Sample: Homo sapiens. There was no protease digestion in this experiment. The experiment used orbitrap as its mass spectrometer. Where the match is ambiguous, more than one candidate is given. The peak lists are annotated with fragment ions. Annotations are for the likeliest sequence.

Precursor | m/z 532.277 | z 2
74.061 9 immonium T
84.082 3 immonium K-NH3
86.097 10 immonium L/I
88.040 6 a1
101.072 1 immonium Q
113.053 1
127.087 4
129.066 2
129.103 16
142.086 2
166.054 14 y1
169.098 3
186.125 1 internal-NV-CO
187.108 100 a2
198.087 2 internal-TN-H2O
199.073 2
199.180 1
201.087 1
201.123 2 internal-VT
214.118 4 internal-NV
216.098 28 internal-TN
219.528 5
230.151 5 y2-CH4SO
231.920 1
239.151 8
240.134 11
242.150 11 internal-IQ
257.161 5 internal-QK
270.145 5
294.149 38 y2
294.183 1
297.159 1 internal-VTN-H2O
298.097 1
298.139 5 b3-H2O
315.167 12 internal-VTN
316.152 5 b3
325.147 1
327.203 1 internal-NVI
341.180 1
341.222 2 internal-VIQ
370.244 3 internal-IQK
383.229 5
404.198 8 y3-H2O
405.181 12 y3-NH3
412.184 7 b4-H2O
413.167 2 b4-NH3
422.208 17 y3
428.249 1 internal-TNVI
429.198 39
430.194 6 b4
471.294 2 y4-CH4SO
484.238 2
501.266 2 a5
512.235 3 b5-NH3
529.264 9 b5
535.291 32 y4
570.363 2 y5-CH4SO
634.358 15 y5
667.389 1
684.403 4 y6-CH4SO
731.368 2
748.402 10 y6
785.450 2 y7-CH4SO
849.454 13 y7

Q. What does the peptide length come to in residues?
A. Residue count: 9.

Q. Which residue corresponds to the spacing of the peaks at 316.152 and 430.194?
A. The step is 114.042; asparagine (N) has residue mass 114.043 and matches it.

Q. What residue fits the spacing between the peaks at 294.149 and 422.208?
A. That is a gap of 128.059, so it matches glutamine (Q) (residue mass 128.059).

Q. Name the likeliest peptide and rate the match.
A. DVTNVIQKM[Oxidation], 99%

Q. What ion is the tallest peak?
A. m/z 187.108: a2, the first 2 residues (DV), charge 1+, minus CO.